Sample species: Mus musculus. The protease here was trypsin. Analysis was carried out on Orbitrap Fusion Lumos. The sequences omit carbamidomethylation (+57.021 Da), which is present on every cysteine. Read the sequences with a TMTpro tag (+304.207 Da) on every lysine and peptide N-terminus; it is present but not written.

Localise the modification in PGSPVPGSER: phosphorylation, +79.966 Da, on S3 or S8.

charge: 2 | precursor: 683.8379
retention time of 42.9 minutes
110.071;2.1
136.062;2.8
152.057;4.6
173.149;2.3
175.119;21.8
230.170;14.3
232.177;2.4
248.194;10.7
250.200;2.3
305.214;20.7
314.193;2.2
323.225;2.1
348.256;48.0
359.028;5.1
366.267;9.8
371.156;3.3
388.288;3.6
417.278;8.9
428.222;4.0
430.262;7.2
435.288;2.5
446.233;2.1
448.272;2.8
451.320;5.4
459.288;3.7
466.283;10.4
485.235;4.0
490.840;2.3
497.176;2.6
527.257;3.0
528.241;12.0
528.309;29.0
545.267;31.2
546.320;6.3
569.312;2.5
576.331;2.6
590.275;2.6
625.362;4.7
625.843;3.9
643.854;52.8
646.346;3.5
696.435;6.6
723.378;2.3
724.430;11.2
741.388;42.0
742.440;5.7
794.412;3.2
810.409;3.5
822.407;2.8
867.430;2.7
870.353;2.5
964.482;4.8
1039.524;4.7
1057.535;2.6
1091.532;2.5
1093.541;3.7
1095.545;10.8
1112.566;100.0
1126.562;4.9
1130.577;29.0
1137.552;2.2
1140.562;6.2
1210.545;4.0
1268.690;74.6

Answer: S3 (PGS(+79.97)PVPGSER). What is seen for y5 at 545.267, y7 at 741.388 and b5 at 822.407 fits S3 and does not fit S8.

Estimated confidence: 0.99
Peak identities: 175.119 -> y1 | 545.267 -> y5 | 741.388 -> y7 | 459.288 -> b2 | 822.407 -> b5 | 527.257 -> y5-H2O | 528.241 -> y5-NH3 | 723.378 -> y7-H2O | 810.409 -> y8-H3PO4 | 867.430 -> y9-H3PO4 | 528.309 -> b3-H3PO4 | 625.362 -> b4-H3PO4 | 724.430 -> b5-H3PO4 | 794.412 -> a5 | 371.156 -> PGSE internal | 305.214 -> whole tag